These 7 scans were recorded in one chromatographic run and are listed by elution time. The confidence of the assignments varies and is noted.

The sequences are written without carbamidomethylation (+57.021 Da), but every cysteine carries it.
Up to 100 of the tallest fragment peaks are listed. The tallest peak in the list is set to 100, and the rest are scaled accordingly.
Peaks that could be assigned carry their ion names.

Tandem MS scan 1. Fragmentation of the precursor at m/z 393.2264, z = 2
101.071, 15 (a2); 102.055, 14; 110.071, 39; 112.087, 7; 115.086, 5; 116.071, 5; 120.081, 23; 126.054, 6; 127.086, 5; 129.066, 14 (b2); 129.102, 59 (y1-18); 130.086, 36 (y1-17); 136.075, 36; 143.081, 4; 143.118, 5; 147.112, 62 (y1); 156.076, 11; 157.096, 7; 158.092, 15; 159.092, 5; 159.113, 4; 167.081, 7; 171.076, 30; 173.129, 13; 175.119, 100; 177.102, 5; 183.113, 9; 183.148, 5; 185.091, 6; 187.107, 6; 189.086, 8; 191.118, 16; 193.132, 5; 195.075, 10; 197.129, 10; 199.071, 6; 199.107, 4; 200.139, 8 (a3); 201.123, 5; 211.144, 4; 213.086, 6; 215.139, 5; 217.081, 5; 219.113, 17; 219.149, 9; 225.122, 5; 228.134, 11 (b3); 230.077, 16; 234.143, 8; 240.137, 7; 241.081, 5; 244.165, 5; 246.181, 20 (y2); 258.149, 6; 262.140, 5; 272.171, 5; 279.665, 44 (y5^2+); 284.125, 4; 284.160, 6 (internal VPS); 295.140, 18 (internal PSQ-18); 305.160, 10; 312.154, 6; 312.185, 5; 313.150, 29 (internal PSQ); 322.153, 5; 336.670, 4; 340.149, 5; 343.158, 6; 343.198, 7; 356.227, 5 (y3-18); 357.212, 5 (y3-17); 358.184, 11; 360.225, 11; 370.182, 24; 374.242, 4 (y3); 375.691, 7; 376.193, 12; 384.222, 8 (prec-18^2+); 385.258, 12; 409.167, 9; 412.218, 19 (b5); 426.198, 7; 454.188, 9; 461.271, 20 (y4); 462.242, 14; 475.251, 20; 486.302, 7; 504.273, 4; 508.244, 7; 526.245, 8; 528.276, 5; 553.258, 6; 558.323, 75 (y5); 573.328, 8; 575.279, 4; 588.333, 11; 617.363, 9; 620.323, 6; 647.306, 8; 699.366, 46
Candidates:
1. AGVPSQVK: fairly confident
Calculated monoisotopic mass: 784.4443 Da

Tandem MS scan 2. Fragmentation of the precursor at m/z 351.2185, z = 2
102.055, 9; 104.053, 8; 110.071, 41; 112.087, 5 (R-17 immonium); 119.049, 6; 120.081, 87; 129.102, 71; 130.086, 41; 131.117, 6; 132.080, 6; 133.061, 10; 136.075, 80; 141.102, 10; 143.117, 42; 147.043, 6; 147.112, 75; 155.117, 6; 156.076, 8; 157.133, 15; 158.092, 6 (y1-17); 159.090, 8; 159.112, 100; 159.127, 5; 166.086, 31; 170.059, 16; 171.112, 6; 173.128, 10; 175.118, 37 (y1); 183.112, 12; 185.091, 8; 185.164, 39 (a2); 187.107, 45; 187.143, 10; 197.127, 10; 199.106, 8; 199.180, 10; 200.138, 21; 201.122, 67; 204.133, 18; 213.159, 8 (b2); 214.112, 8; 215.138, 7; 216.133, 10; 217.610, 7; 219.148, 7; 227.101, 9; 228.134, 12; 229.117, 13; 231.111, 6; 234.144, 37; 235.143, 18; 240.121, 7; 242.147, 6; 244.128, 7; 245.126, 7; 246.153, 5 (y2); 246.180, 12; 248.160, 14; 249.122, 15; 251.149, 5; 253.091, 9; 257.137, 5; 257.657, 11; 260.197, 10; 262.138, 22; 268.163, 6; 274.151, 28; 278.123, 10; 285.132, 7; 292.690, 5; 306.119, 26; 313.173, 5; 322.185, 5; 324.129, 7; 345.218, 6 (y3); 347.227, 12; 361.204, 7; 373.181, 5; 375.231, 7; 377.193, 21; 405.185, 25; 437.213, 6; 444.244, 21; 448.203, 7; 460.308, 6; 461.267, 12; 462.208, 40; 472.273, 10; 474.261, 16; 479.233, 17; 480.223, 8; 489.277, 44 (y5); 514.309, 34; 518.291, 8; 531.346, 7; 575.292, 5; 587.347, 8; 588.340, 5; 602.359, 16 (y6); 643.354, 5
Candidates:
1. VISGVAR: doubtful
2. VLSGVAR: doubtful

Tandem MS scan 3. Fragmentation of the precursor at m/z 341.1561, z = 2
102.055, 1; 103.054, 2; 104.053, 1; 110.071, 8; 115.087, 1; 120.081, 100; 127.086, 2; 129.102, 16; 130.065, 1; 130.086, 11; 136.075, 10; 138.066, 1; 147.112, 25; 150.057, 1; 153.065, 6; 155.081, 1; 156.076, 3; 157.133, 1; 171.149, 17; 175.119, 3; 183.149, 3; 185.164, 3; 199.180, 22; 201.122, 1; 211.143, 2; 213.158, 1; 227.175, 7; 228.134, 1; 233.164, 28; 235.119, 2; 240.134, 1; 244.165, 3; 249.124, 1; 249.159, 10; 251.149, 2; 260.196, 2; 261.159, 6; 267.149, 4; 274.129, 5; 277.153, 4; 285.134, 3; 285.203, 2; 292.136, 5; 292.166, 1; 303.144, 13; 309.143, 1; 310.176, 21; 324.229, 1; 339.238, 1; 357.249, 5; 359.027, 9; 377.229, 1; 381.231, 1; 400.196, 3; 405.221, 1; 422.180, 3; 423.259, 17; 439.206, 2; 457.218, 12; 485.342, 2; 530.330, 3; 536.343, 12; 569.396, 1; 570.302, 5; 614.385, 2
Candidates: no confident match

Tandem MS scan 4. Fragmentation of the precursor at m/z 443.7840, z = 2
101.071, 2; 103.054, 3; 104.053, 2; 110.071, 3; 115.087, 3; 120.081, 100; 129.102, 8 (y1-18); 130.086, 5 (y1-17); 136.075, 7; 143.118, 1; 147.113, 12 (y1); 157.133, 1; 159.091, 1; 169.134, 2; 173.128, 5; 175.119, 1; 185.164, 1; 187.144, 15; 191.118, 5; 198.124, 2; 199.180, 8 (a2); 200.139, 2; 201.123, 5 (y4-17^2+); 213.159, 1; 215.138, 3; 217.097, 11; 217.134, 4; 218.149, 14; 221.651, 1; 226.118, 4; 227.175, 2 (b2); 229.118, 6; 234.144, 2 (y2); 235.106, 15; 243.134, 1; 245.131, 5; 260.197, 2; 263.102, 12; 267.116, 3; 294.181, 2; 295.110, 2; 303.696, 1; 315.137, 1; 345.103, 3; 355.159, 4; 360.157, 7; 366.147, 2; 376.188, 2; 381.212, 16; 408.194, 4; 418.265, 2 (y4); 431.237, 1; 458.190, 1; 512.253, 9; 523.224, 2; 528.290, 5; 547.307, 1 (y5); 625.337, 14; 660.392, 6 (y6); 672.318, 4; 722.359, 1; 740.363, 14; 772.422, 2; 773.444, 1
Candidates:
1. IILELASK: leaning

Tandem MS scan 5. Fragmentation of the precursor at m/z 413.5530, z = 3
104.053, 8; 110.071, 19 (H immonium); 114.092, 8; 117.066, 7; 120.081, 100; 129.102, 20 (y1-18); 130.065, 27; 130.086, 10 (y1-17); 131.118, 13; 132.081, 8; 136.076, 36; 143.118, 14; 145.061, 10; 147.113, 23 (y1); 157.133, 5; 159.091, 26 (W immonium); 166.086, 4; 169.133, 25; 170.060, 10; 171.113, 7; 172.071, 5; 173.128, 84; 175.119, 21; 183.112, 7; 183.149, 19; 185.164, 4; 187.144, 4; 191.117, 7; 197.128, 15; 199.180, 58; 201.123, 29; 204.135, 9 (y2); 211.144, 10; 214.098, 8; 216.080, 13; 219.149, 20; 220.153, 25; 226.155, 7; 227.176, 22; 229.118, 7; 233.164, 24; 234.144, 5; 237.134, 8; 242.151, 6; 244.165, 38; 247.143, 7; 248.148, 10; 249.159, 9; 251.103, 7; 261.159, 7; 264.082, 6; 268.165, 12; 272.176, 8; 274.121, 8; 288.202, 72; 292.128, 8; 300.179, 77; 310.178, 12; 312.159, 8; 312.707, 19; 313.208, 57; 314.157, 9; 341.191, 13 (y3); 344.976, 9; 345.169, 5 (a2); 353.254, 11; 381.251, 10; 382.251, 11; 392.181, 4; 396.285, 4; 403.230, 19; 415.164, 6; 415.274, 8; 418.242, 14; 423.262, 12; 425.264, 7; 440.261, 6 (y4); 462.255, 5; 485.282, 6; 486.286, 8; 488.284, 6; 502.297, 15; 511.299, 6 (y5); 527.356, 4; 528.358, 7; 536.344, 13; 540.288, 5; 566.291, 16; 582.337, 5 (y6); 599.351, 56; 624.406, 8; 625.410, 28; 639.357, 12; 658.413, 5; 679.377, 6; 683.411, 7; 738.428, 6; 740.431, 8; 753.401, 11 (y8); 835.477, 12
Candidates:
1. WWIGNAAVHGK: fairly confident
Calculated monoisotopic mass: 1237.6356 Da

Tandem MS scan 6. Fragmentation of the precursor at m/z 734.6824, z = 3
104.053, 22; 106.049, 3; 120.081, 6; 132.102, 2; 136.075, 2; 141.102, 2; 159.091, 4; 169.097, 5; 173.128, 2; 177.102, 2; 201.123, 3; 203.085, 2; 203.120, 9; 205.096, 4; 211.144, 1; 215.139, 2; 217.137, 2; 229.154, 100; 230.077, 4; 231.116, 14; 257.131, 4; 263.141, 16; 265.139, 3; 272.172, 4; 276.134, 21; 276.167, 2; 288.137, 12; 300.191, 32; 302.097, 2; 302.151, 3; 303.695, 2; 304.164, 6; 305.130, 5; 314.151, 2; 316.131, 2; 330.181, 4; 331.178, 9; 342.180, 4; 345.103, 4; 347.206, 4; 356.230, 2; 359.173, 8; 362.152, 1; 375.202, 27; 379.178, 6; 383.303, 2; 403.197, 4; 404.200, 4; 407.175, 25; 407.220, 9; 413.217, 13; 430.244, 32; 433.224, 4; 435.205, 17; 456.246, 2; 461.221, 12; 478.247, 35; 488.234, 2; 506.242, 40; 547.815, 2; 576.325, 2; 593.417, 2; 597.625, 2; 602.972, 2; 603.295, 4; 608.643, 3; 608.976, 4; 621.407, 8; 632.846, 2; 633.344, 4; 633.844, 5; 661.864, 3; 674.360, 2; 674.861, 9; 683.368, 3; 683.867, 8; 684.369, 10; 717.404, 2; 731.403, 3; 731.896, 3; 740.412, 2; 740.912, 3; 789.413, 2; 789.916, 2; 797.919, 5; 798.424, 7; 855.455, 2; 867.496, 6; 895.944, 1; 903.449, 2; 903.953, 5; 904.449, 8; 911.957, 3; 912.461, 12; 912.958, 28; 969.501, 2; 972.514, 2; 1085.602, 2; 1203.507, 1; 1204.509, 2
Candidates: unknown

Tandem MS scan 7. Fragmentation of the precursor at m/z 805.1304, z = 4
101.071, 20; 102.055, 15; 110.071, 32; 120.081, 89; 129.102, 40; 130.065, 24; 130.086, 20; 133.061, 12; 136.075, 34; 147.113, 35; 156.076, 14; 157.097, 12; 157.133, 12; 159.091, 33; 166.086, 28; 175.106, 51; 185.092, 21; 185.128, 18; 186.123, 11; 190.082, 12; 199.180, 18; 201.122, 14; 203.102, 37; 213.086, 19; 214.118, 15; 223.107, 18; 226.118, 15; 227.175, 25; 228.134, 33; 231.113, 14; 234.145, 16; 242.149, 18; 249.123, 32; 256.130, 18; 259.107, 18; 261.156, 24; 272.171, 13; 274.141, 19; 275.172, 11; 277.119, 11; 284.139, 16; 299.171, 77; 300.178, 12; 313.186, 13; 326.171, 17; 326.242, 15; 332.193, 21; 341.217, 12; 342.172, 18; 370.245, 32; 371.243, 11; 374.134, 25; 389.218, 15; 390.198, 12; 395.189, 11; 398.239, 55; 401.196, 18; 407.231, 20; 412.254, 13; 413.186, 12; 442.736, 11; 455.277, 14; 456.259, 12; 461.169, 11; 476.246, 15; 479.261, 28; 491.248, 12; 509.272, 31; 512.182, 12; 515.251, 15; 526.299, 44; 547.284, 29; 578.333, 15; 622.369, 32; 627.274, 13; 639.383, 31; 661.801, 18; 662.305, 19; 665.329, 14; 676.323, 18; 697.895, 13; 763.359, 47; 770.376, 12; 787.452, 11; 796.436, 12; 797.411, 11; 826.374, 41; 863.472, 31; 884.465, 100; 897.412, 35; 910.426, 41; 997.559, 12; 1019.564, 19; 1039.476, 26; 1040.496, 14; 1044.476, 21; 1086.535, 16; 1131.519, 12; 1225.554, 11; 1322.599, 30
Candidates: unassigned

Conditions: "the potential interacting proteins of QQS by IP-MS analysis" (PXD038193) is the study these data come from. The sample was obtained from Arabidopsis thaliana. Sample details: material: anthers; time: flower stage 12-15; genotype: wild type; extract: anti-FLAG immunoprecipitation. Digestion was done with trypsin. MS instrument: LTQ | fragmentation: HCD.